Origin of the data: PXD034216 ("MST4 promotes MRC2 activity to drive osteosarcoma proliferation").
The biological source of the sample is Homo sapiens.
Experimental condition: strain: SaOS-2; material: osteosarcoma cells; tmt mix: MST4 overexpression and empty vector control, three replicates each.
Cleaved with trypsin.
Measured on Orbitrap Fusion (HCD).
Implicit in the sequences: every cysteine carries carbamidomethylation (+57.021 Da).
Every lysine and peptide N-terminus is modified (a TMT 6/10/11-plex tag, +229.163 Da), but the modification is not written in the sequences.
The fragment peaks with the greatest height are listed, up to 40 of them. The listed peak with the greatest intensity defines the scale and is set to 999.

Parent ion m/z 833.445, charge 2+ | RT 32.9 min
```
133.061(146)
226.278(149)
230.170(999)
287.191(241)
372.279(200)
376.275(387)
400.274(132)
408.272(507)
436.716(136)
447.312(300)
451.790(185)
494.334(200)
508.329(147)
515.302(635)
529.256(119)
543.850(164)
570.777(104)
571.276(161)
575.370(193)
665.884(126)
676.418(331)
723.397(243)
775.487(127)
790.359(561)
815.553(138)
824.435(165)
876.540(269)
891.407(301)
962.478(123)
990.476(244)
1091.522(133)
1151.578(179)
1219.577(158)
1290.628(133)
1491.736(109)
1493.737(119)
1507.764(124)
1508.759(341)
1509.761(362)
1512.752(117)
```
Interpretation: GLDCDTVTQAK
Confidence: almost certain, 99%
Monoisotopic mass: 1664.8809 Da | Explained intensity: 59% | Cleavages seen: 9 of 10 | Protein's organism: Homo sapiens | Neutral mass: 1664.875 Da | Order not shown by the fragments: C4-D5
Identified fragments: whole tag = 230.170 | b3 = 515.302 | b5 = 790.359 | y1 = 376.275 | y4 = 676.418 | b6 = 891.407 | y2 = 447.312 | y6 = 876.540 | b7 = 990.476 | b1 = 287.191 | a2 = 372.279 | y3 = 575.370 | precursor-H2O 2+ = 824.435 | b9 = 1219.577 | b8 = 1091.522 | b10 = 1290.628 | b2 = 400.274 | y5 = 775.487 | a7 = 962.478